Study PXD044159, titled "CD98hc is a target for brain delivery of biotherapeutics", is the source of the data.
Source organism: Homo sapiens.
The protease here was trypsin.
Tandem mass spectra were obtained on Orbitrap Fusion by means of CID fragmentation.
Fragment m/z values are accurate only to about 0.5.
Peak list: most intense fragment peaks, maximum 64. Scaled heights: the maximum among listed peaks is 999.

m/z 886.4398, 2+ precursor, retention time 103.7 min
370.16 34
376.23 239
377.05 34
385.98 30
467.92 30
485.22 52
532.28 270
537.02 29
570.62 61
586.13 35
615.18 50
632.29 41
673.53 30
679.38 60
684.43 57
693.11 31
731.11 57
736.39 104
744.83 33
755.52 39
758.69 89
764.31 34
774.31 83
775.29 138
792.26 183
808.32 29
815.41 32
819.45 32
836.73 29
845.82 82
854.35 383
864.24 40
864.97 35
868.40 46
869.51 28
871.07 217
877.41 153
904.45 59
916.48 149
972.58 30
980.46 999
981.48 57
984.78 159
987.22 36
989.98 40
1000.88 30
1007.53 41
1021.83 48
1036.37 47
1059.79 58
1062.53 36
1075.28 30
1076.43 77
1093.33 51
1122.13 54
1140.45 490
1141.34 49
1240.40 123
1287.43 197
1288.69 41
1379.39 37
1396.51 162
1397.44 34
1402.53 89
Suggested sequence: VGVNDFC[Carbamidomethyl]PM[Oxidation]GFGVK[TMT6plex], 55%; VGVNDFC[Carbamidomethyl]P[Oxidation]MGFGVK[TMT6plex], 40%
The site of the modification is ambiguous.
Neutral mass: 1770.865 Da
Labelled peaks, assuming the first: 376.23 is y_1 | 532.28 is y_3 | 679.38 is y_4 | 736.39 is y_5 | 980.46 is y_7 | 1140.45 is y_8 | 1287.43 is y_9 | 1402.53 is y_10 | 758.69 is y_11++ | 808.32 is y_12++ | 370.16 is b_4 | 485.22 is b_5 | 632.29 is b_6 | 792.26 is b_7 | 1036.37 is b_9 | 1093.33 is b_10 | 1240.40 is b_11 | 1396.51 is b_13 | 615.18 is b_6-NH3 | 774.31 is b_7-H2O | 775.29 is b_7-NH3 | 1075.28 is b_10-H2O | 1076.43 is b_10-NH3 | 1379.39 is b_13-NH3 | 877.41 is prec-H2O++ | 377.05 is y_1 isotope | 981.48 is y_7 isotope | 1141.34 is y_8 isotope | 1397.44 is b_13 isotope